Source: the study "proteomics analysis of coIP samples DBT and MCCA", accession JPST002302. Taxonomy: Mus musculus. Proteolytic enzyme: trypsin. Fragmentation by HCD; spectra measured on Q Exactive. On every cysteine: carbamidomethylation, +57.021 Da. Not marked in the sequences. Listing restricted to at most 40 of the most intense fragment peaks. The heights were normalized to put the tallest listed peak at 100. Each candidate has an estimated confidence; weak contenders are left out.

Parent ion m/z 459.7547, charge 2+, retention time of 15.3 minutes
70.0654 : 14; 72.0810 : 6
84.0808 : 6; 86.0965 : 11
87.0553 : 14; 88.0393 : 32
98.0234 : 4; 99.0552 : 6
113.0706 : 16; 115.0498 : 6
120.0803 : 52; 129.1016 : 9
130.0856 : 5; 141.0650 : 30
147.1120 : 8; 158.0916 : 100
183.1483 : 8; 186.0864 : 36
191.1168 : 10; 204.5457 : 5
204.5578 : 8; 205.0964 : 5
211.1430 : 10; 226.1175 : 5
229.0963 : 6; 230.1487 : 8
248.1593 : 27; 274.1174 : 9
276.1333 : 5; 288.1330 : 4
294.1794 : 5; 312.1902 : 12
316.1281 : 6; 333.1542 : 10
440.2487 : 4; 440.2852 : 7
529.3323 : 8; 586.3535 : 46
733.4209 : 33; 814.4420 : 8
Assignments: 147.1120 -> y1 +K; 248.1593 -> y2 +T; 529.3323 -> y5 +APL; 586.3535 -> y6 +G; 733.4209 -> y7 +F; 186.0864 -> b2 +NA; 333.1542 -> b3 +F; 129.1016 -> y1-H2O; 130.0856 -> y1-NH3; 230.1487 -> y2-H2O; 440.2852 -> y4-H2O; 316.1281 -> b3-NH3; 87.0553 -> a1; 158.0916 -> a2; 183.1483 -> int(PL-CO); 205.0964 -> int(FG); 211.1430 -> int(PL); 226.1175 -> int(GAP); 276.1333 -> int(AFG); 294.1794 -> int(PLT-H2O); 312.1902 -> int(PLT); 70.0654 -> Imm-P; 84.0808 -> Imm-K-NH3; 86.0965 -> Imm-L/I; 120.0803 -> Imm-F
Best candidate: NAFGAPLTK - almost certain, 99%
Theoretical neutral mass: 917.4971 Da
Share of listed intensity explained: 75%
Bond coverage: 5 of 8
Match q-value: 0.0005
Residues the ladder does not order: N1-A2, A5-L7